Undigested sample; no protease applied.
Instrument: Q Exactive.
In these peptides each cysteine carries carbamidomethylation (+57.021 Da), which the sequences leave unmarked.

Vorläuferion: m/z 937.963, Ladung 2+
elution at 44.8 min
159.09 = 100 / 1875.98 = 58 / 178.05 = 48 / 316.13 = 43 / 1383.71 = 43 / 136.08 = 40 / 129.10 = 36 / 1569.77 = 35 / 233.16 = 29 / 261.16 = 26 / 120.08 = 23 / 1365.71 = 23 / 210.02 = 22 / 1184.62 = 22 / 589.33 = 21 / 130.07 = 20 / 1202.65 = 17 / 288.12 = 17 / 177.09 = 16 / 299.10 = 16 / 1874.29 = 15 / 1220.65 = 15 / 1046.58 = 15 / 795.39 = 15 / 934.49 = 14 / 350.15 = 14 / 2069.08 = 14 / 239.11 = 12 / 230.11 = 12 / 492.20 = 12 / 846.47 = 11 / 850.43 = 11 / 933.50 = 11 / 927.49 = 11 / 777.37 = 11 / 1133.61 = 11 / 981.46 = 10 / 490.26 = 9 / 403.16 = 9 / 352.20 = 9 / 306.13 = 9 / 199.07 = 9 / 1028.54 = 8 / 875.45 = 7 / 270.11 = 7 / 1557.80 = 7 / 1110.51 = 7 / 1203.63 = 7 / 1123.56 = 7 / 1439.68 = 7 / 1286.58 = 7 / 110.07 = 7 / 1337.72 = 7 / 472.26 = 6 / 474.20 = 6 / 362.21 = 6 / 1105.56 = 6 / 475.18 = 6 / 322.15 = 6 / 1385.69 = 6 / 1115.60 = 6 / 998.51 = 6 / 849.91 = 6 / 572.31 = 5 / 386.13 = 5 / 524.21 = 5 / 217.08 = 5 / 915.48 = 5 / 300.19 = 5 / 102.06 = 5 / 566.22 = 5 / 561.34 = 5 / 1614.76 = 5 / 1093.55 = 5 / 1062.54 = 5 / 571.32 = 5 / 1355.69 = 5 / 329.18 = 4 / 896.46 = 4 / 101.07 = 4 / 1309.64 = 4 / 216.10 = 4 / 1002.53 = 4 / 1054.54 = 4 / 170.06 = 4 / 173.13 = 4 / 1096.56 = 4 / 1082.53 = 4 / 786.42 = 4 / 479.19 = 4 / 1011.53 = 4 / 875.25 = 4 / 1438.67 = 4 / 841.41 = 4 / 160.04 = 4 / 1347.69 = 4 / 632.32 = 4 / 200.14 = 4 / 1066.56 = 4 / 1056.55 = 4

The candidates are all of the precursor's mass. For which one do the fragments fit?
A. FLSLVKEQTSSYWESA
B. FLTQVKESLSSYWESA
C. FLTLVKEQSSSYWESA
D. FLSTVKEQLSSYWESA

Answer: B
How many b and y ions does each candidate match? 11 for A, 17 for B, 12 for C and 12 for D.

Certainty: 0.99
Assignments:
177.09 y2
306.13 y3
492.20 y4
1286.58 y11
1614.76 y14
261.16 b2
362.21 b3
490.26 b4
589.33 b5
846.47 b7
933.50 b8
1046.58 b9
1133.61 b10
1220.65 b11
1383.71 b12
1569.77 b13
849.91 b14^2
288.12 y3-18
474.20 y4-18
472.26 b4-18
571.32 b5-18
572.31 b5-17
915.48 b8-18
1115.60 b10-18
1202.65 b11-18
1203.63 b11-17
1365.71 b12-18
841.41 b14-17^2
233.16 a2
561.34 a5
199.07 int ES-18
217.08 int ES
230.11 int TQ
316.13 int WE
322.15 int YW-28
329.18 int TQV
350.15 int YW
403.16 int WES
479.19 int YWE
524.21 int SSYW
566.22 int SYWE
101.07 immonium Q
102.06 immonium E
120.08 immonium F
136.08 immonium Y
159.09 immonium W